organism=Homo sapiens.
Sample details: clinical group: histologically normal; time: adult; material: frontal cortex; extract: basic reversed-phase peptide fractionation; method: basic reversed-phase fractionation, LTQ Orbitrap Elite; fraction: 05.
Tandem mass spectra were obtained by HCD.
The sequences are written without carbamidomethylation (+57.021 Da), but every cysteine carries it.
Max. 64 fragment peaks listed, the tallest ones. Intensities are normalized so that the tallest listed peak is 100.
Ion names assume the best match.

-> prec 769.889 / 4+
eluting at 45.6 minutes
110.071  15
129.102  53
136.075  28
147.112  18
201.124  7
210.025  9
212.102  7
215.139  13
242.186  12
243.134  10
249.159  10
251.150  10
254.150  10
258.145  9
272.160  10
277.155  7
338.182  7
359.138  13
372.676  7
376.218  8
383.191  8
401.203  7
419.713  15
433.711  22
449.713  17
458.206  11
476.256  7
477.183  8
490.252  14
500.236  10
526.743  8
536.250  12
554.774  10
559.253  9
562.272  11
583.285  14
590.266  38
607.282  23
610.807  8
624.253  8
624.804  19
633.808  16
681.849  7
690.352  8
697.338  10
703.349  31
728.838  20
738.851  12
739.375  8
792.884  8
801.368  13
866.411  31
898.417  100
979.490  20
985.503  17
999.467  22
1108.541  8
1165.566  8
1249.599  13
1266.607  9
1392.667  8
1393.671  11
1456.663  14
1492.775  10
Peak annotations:
  898.417 y8
  129.102 y1-H2O
  590.266 b5
  703.349 b6
  866.411 b7
  136.075 immonium Y
  607.282 y5
  999.467 y9
  433.711 b7(2+)
  979.490 b8
  728.838 y13(2+)
  624.804 b11-H2O(2+)
  147.112 y1
  449.713 y8(2+)
  633.808 b11(2+)
  110.071 immonium H
  490.252 b8(2+)
  1456.663 y13
  583.285 b10(2+)
  359.138 internal PNM[Oxidation]
  801.368 y7
  215.139 internal TL
  536.250 y4
  242.186 internal LK
  1393.671 y13-CH4SO M+1
  562.272 a5
  458.206 internal PNM[Oxidation]V
  254.150 internal GTL-H2O
  554.774 b9(2+)
  500.236 y9(2+)
  249.159 internal IY-CO
  1492.775 b13
  251.150 internal HI
  272.160 internal GTL
  243.134 internal LE
  258.145 y2-NH3
  559.253 internal PNM[Oxidation]VT
  1266.607 b11
  1392.667 y13-CH4SO
  792.884 y14(2+)
  690.352 b12(2+)
  477.183 internal SDHH
  1108.541 b9
  376.218 y3
  1165.566 b10
  624.253 internal PGHACT
  372.676 y6(2+)
  401.203 internal LEGT
  212.102 internal PN
  201.124 b2
  277.155 internal IY
Call: LSDHHIYLEGTLLKPNM[Oxidation]VTPGHACTQK (99%)
Monoisotopic mass: 3075.5270 Da; From protein: Fructose-bisphosphate aldolase A (ALDOA, P04075); Protein positions: 217-243; Precursor neutral mass: 3075.527 Da; Residues whose order the peaks leave open: L1-S2, D3-H5, P15-V18, T25-Q26